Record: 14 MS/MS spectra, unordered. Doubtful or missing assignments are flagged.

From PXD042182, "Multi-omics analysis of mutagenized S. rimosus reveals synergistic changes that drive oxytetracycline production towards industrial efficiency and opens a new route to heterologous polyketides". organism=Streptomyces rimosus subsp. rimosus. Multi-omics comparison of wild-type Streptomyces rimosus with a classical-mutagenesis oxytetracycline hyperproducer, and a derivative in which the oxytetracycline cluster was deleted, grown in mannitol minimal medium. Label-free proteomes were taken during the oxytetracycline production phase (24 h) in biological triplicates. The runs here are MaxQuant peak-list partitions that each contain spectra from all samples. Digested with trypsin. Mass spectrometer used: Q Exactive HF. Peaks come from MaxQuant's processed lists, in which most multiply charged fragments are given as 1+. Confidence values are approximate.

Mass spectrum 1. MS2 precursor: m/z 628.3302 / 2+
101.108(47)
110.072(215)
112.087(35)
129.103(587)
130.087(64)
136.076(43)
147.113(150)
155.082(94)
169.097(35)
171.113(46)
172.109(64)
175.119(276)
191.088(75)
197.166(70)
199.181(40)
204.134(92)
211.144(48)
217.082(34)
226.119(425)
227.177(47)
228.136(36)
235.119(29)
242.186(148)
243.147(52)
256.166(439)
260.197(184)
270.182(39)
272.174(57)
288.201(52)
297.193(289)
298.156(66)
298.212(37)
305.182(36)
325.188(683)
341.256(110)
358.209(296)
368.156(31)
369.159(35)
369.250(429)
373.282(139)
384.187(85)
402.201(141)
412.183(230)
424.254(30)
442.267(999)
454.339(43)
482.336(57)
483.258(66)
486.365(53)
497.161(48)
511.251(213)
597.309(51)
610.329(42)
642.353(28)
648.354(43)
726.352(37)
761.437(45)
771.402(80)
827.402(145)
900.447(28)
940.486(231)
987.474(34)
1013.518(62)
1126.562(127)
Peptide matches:
* KWLTEGLHDR picked at isotope +1: 0.90
Explained intensity: 15%
Bonds covered: 7 of 9
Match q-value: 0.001
Neutral mass: 1254.646 Da (M+1 peak)
Identified fragments: 175.12 y1; 940.49 y8; 110.07 H immonium; 827.40 y7; 1126.56 y9; 483.26 b8²⁺; 298.16 b2-NH3; 597.31 y5; 101.11 a1; 726.35 y6; 112.09 R-NH3 immonium

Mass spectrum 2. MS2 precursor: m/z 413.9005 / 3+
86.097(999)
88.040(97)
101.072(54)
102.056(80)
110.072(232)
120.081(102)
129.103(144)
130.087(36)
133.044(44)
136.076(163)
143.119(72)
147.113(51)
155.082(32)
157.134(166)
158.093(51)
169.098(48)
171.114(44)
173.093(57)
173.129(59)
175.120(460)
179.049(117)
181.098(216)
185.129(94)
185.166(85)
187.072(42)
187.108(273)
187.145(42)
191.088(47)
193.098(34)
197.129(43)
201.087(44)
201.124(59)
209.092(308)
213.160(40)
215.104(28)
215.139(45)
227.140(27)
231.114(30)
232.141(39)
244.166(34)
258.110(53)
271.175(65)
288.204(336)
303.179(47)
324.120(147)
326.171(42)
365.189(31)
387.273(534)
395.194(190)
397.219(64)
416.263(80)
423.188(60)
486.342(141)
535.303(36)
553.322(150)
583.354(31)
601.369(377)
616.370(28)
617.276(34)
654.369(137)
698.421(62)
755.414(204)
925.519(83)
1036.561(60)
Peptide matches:
* LAEGLTTHIQR picked at isotope +1: 0.99
Explained intensity: 39%
Bonds covered: 8 of 10
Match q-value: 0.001
Neutral mass: 1238.680 Da (M+1 peak)
Identified fragments: 86.10 L/I immonium; 175.12 y1; 110.07 H immonium; 755.41 y6; 157.13 a2; 553.32 y4; 654.37 y5; 185.13 b2; 925.52 y8; 102.06 E immonium; 416.26 y3; 1036.56 y9-H2O; 101.07 Q immonium; 258.11 internal AEG; 158.09 y1-NH3; 303.18 y2

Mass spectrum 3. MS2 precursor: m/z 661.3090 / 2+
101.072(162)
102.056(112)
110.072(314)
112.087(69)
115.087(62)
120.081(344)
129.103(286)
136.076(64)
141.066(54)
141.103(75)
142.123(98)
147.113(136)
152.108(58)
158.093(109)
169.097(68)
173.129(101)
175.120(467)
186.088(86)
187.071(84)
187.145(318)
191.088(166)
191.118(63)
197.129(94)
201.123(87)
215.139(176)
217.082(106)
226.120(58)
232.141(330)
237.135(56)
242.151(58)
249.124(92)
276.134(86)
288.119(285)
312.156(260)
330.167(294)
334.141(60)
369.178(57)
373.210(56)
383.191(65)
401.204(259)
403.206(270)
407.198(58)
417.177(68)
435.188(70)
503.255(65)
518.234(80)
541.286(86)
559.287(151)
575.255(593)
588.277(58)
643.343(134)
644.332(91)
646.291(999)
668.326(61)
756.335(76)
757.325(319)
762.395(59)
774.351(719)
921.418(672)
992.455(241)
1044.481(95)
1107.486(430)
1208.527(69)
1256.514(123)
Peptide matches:
* LTDAFQAGN(+0.98)GNGR: 0.95
Explained intensity: 71%
Bonds covered: 11 of 12
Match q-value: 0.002
Neutral mass: 1320.603 Da
Identified fragments: 646.29 y7; 774.35 y8; 921.42 y9; 575.26 y6; 175.12 y1; 1107.49 y11; 120.08 F immonium; 232.14 y2; 757.33 y8-NH3; 187.15 a2; 330.17 b3; 288.12 internal TDA; 403.21 y4; 312.16 b3-H2O; 401.20 b4; 992.46 y10; 215.14 b2; 101.07 Q immonium; 158.09 y1-NH3; 217.08 internal TD; 197.13 b2-H2O; 276.13 internal FQ; 187.07 internal DA; 518.23 y5; 435.19 internal TDAF; 1208.53 y12; 112.09 R-NH3 immonium; 383.19 b4-H2O; 334.14 internal DAF; 373.21 a4

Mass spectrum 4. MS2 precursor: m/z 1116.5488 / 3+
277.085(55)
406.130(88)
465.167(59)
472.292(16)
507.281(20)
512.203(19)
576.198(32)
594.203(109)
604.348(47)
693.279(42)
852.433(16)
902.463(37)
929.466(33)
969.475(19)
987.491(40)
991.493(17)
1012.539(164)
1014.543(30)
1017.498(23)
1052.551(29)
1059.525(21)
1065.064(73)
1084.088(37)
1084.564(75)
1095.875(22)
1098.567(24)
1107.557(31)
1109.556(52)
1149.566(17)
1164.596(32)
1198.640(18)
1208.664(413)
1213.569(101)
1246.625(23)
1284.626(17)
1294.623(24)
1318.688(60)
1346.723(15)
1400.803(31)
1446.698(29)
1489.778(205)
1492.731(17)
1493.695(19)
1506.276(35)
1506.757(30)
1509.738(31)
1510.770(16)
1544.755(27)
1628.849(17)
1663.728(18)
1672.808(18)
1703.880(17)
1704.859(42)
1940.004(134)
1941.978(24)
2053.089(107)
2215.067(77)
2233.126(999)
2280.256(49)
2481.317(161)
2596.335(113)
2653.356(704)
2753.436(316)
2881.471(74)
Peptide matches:
* STM(+15.99)EEVGDSDLILHVVDGSHPVPEEQLAAVR picked at isotope +2: 0.90
Explained intensity: 47%
Bonds covered: 11 of 30
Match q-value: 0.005
Neutral mass: 3346.625 Da (M+2 peak)
Identified fragments: 2653.36 y25; 1208.66 y11; 1489.78 y14; 1012.54 y9; 2481.32 y23; 1940.00 y18; 2596.34 y24; 594.20 b5; 2053.09 y19; 406.13 internal M(+15.99)EE; 2881.47 y27; 465.17 b4; 277.09 internal M(+15.99)E; 693.28 b6; 576.20 b5-H2O; 1703.88 y16; 852.43 y16²⁺

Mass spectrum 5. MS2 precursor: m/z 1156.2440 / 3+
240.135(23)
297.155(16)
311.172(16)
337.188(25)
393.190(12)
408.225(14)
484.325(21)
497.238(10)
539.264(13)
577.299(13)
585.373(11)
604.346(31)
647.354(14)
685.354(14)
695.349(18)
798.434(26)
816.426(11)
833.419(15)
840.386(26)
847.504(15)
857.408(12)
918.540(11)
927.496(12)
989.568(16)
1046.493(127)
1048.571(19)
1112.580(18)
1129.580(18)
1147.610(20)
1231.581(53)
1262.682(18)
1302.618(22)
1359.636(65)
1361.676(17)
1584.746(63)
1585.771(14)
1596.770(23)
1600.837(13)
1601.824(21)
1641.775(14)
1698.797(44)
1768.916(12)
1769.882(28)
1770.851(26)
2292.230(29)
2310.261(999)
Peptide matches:
* AATELQALADQGVQISVAGGPGAGAGQPASEVMAADR picked at isotope +2: 0.90
Explained intensity: 22%
Bonds covered: 9 of 36
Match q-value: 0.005
Neutral mass: 3465.710 Da (M+2 peak)
Identified fragments: 1046.49 y10; 1359.64 y14; 1584.75 y17; 1231.58 y12; 1698.80 y19; 798.43 b8; 1302.62 y13; 297.16 internal QPA; 685.35 b7; 1641.78 y18

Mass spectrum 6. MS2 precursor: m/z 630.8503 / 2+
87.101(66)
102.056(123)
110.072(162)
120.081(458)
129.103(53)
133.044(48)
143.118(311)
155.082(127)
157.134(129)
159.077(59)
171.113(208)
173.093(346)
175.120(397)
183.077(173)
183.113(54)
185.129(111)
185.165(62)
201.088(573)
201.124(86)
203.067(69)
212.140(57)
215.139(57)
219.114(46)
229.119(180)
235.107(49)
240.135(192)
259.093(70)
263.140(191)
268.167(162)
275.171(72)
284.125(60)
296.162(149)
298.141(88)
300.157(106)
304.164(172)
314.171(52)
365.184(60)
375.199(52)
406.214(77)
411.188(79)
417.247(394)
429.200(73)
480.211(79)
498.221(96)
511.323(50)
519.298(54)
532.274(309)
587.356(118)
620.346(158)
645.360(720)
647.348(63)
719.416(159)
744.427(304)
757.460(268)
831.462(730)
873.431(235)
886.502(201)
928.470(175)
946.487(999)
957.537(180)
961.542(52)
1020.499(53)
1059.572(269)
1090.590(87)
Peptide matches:
* AVEEIVTLMGAK: 0.90
Explained intensity: 15%
Bonds covered: 8 of 11
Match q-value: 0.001
Neutral mass: 1259.686 Da
Identified fragments: 143.12 a2; 171.11 b2; 719.42 y7; 620.35 y6; 102.06 E immonium; 300.16 b3; 1090.59 y10; 201.12 y2-NH3; 411.19 b4-H2O; 406.21 y4; 429.20 b4; 275.17 y3; 519.30 y5; 129.10 y1-H2O; 961.54 y9

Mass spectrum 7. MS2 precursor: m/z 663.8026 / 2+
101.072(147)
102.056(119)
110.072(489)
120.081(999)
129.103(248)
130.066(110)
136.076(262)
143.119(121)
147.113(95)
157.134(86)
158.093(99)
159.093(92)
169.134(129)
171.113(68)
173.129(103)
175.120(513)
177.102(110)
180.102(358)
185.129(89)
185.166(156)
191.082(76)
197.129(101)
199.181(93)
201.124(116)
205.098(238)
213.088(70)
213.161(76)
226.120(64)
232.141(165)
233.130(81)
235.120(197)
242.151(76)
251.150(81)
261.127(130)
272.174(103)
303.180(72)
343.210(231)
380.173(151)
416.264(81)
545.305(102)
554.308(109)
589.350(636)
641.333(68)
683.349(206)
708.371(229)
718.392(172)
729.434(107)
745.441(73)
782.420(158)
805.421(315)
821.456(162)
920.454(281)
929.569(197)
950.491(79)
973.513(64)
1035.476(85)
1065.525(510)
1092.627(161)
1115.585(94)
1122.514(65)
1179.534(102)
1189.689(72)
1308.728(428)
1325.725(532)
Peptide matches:
* FGSDN(+0.98)SEPFLGR: 0.99
Explained intensity: 34%
Bonds covered: 9 of 11
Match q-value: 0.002
Neutral mass: 1325.591 Da
Identified fragments: 120.08 F immonium; 589.35 y5; 175.12 y1; 805.42 y7; 920.45 y8; 205.10 b2; 718.39 y6; 232.14 y2; 102.06 E immonium; 177.10 a2; 1179.53 y11; 158.09 y1-NH3; 1035.48 y9; 1122.51 y10

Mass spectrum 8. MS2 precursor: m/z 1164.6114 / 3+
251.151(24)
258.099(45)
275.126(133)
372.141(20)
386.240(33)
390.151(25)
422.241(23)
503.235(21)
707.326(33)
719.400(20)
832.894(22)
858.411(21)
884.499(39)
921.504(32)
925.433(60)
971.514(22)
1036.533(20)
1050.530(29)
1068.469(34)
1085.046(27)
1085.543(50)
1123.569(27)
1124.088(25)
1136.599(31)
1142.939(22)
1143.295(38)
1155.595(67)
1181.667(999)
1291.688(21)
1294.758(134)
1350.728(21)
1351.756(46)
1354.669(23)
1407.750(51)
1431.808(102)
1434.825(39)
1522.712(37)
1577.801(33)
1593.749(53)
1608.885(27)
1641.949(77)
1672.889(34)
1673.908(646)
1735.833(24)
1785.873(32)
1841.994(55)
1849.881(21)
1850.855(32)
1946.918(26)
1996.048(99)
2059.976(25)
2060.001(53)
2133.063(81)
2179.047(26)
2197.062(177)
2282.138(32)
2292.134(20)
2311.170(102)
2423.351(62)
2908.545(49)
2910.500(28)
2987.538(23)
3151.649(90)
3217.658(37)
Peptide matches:
* HHDLGFM(+15.99)VDLGGVQAAANPLHIPLSGPVANAVTR picked at isotope +1: 0.90
Explained intensity: 58%
Bonds covered: 16 of 33
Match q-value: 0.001
Neutral mass: 3490.812 Da (M+1 peak)
Identified fragments: 1181.67 y12; 2197.06 b21; 1294.76 y13; 275.13 b2; 1431.81 y14; 3151.65 b32-CH4SO; 2133.06 b21-CH4SO; 1641.95 y16; 1155.60 b22²⁺; 2423.35 y25; 925.43 b18²⁺; 1593.75 b15; 2060.00 b20; 884.50 y9; 1522.71 b14; 1068.47 b9; 707.33 b6; 1785.87 b18-CH4SO; 2179.05 b21-H2O; 1946.92 b19; 390.15 b3; 251.15 internal LH; 1735.83 b17; 832.89 b16²⁺; 1142.94 precursor-CH4SO³⁺; 971.51 y10; 503.24 b4; 1849.88 b18; 2292.13 b22-H2O; 372.14 b3-H2O

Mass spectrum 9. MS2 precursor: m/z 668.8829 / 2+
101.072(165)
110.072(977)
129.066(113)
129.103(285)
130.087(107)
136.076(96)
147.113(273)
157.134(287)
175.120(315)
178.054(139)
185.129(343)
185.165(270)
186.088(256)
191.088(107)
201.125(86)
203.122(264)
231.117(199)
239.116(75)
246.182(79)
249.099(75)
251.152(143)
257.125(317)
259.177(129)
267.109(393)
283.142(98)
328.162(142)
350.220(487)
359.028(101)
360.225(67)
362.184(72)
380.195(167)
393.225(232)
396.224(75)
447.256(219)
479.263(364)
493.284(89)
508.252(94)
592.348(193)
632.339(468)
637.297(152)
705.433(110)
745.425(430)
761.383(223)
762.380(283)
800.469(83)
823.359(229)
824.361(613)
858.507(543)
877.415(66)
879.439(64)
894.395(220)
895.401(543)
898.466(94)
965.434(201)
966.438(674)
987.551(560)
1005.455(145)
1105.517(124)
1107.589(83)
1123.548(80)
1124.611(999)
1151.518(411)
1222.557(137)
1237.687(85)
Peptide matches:
* VLHELLGQSNVK: 0.99
Explained intensity: 51%
Bonds covered: 10 of 11
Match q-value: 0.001
Neutral mass: 1335.751 Da
Specificity: one end was not made by the enzyme
Identified fragments: 1124.61 y10; 110.07 H immonium; 987.55 y9; 858.51 y8; 350.22 b3; 632.34 y6; 745.43 y7; 267.11 internal HE; 479.26 b4; 129.10 y1-H2O; 147.11 y1; 185.17 a2; 186.09 internal GQ; 447.26 y4; 592.35 b5; 380.20 internal LHE; 101.07 Q immonium; 251.15 internal LH; 705.43 b6; 130.09 y1-NH3; 1237.69 y11; 1107.59 y10-NH3; 246.18 y2; 249.10 internal HE-H2O; 239.12 internal HE-CO; 362.18 internal LHE-H2O; 360.23 y3

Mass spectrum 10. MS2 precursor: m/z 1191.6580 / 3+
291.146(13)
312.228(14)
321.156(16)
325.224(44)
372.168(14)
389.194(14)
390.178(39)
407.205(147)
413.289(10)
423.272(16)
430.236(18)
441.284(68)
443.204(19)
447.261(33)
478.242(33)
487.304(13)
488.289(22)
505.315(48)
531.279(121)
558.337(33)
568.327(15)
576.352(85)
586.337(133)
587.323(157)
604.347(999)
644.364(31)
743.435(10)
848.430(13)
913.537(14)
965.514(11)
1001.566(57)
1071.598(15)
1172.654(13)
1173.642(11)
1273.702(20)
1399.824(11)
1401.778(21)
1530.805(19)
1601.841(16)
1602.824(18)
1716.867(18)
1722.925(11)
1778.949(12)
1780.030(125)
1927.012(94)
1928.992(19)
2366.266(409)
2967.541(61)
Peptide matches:
* IVVQPLDAEQTTASGLVIPDTAKEKPQEGVVLAVG: 0.60
* none of these: 0.40
Neutral mass: 3571.952 Da
Identified fragments: 604.35 y12-H2O²⁺; 312.23 b3; 1722.93 b17; 965.51 b9; 743.44 y8

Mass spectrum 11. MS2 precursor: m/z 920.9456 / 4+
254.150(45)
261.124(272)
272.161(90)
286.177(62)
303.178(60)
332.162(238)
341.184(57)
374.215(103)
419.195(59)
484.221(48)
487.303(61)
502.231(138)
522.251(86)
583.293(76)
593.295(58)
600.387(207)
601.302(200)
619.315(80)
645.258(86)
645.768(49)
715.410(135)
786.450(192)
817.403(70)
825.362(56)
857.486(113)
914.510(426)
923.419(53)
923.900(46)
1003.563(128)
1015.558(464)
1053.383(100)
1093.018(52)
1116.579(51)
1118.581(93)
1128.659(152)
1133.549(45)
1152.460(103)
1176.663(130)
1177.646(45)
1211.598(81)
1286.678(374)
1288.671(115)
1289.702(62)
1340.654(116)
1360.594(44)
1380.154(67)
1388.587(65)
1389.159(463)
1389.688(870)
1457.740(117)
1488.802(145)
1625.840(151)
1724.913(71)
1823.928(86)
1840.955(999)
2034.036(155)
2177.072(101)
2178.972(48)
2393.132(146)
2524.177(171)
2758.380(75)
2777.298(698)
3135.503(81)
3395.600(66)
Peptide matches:
* TALPYASTVPGVMHAC(+47.98)GHDVHVTC(+57.02)LTGAADLLAAGR: 0.85
* none of these: 0.15
Explained intensity: 53%
Bonds covered: 21 of 35
Neutral mass: 3679.753 Da
Identified fragments: 2777.30 y27; 1015.56 y11; 1389.16 y27²⁺; 914.51 y10; 261.12 internal PY; 332.16 internal PYA; 600.39 y6; 786.45 y8; 2524.18 y24; 2034.04 y20; 1128.66 y12; 1625.84 y16; 2393.13 b23; 1488.80 y15; 715.41 y7; 1288.67 b13; 857.49 y9; 374.22 y4; 272.16 internal LTG; 522.25 internal PGVMH; 3135.50 y31; 619.32 internal PYASTV; 1724.91 y17; 1380.15 y27-H2O²⁺; 3395.60 y33; 286.18 b3; 487.30 y5; 303.18 y3; 419.20 internal PYAS; 1093.02 y21²⁺; 254.15 internal VPG

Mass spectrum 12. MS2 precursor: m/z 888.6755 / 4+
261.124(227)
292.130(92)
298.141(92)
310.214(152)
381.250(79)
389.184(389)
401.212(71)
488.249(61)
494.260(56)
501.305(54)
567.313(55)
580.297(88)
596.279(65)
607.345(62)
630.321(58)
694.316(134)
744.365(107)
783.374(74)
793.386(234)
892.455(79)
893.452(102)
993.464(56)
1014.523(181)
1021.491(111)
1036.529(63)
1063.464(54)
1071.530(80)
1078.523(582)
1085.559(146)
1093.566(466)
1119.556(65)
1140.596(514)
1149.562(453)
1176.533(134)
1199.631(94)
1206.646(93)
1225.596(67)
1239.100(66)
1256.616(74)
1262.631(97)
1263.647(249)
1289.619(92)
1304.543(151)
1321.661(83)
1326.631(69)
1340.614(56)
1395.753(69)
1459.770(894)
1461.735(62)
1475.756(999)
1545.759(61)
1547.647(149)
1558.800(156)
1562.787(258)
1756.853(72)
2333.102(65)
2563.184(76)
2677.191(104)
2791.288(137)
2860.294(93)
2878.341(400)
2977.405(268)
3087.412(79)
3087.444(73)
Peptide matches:
* EHGVAVHLWAVQAADGDYNQSEDLVAEADERR picked at isotope +1: 0.25
* IINWC(+57.02)PRC(+57.02)LTAISDIEVEYQDDDGELVSIK: 0.10
* none of these: 0.65
Neutral mass: 3550.673 Da (M+1 peak)
Identified fragments (top candidate): 1176.53 y21²⁺; 1199.63 b11; 1756.85 b17

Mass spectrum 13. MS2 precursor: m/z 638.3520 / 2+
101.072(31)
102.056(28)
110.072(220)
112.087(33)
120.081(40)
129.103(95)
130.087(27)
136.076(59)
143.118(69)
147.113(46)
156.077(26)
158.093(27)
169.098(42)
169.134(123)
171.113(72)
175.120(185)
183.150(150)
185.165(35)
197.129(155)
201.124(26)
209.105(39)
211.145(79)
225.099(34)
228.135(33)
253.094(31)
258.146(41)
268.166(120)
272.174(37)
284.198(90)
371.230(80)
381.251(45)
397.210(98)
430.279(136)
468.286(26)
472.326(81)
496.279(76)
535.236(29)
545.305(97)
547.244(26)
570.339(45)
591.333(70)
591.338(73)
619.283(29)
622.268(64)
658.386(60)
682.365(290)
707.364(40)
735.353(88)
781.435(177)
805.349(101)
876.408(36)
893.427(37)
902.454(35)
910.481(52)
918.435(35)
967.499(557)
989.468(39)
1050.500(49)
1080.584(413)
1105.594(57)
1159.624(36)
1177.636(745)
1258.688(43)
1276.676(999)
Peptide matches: unassigned
Neutral mass: 1274.689 Da

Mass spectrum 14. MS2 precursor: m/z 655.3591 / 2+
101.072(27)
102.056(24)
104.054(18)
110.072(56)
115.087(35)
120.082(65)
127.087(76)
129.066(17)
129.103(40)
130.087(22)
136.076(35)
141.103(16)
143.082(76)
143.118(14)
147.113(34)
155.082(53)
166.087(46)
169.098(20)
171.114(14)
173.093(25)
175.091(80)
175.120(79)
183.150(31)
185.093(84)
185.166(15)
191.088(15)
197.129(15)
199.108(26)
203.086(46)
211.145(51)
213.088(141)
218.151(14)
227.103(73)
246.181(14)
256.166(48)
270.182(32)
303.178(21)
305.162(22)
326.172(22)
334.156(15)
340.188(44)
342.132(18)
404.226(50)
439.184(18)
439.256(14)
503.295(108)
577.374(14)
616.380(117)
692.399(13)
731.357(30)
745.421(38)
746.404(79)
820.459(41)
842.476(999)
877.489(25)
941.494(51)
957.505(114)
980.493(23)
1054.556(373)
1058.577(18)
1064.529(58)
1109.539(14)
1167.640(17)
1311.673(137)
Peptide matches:
* AALPDPEIVTGAR: 0.99
Explained intensity: 67%
Bonds covered: 10 of 12
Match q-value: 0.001
Neutral mass: 1308.704 Da
Identified fragments: 842.48 y8; 1054.56 y10; 213.09 internal PD; 616.38 y6; 957.51 y9; 503.30 y5; 185.09 internal PD-CO; 175.12 y1; 143.08 b2; 227.10 internal PE; 211.15 internal LP; 404.23 y4; 256.17 b3; 340.19 internal PEI; 745.42 y7; 115.09 a2; 183.15 internal LP-CO; 101.07 internal GA-CO; 199.11 internal PE-CO; 102.06 E immonium; 326.17 internal LPD; 303.18 y3; 342.13 internal DPE; 439.18 internal PDPE; 129.07 internal GA; 1167.64 y11; 439.26 internal PEIV